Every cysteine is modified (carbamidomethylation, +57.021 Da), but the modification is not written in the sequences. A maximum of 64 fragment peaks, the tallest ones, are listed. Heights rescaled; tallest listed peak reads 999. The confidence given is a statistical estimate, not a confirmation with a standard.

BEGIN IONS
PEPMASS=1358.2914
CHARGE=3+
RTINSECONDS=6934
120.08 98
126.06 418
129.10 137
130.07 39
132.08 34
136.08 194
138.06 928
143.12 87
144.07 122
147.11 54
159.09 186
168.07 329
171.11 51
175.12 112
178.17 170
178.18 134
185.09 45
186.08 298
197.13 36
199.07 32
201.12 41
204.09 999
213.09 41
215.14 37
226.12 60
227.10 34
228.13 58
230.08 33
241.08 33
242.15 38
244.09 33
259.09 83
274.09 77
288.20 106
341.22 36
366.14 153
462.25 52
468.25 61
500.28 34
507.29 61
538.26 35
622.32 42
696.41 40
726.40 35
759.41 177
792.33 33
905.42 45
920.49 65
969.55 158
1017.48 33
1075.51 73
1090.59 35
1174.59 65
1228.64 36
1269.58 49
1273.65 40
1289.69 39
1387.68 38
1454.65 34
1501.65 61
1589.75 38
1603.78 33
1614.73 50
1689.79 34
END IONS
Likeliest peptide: ILGYTEDQVVSCDFNSNSHSS(ph)TFDAGAGIALNDNFVK
Assignment confidence: very low, 10%
Alternatives: ILGYTEDQVVSCDFNSNSHS(ph)STFDAGAGIALNDNFVK [very low, 10%]; ILGYTEDQVVS(ph)CDFNSNSHSSTFDAGAGIALNDNFVK [very low, 10%]; ILGYTEDQVVSCDFNSNS(ph)HSSTFDAGAGIALNDNFVK [very low, 10%]; none of these [low, 60%]
Assigned peaks (top candidate):
m/z 120.08: imm(F)
m/z 129.10: y1-18
m/z 136.08: imm(Y)
m/z 147.11: y1
m/z 197.13: y3^2
m/z 507.29: y4
m/z 622.32: y5
m/z 920.49: y8
m/z 1090.59: y10
m/z 1289.69: y13
m/z 1387.68: y14-17

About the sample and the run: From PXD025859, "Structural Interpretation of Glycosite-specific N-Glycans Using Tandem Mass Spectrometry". The study develops StrucGP, an algorithm for interpreting site-specific N-glycan structures on intact glycopeptides from tandem mass spectra. Intact glycopeptides from mouse brain, Drosophila cells and a mixture of four standard glycoproteins were analysed, using different combinations of desalting and enrichment columns and exoglycosidase digestions (sialidase, fucosidase, hexosaminidase, galactosidase) to validate the structure assignments. Sample conditions: organism: Mus musculus; material: brain; treatment: untreated; extract: MAX glycopeptide enrichment. Enzyme: trypsin. Spectra from Orbitrap Fusion Lumos, fragmentation method HCD.